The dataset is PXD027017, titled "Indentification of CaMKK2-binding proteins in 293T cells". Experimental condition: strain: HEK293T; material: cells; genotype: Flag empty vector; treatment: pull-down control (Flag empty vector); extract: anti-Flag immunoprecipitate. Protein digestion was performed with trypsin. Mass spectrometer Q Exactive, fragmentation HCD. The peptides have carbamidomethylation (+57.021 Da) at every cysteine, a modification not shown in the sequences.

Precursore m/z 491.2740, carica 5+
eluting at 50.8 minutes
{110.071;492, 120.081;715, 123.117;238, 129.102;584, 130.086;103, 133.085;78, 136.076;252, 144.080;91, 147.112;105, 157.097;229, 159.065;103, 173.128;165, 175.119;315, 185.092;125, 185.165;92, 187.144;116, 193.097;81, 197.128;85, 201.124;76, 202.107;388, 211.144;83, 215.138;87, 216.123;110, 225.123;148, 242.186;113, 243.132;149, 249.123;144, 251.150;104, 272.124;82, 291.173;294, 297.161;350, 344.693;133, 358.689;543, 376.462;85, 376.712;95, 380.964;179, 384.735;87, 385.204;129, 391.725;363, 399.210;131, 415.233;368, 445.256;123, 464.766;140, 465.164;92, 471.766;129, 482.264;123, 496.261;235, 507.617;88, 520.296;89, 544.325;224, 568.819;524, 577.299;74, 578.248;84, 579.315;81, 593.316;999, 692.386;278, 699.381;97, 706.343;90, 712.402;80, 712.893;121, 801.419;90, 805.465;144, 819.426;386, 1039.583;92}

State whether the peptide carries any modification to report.
No reportable modification.

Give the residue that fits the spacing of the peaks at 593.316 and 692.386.
Peak-to-peak difference 99.070; matches valine (V), residue mass 99.068.

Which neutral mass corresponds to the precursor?
The neutral mass is 2451.334 Da, from (m/z − 1.00728) × 5.

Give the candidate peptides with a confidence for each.
- IKLDGYELPSSLPPHLVPPSHR (99%)

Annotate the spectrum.
- 110.07: imm H
- 136.08: imm Y
- 175.12: y1
- 242.19: b2
- 272.12: int. PSS
- 297.16: y5 2+
- 399.21: y3
- 445.26: int. LPPH
- 465.16: int. DGYE
- 471.77: y8 2+
- 482.26: int. PSSLP
- 496.26: y4
- 507.62: y14 3+
- 520.30: y9 2+
- 544.33: int. PPHLV
- 568.82: y10 2+
- 579.32: int. PSSLPP
- 593.32: y5
- 692.39: y6
- 712.40: y13 2+
- 801.42: b7-H2O
- 805.47: y7
- 819.43: b7
- 1039.58: y9

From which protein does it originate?
EH domain-containing protein 4 (EHD4, Q9H223), residues 513 to 534.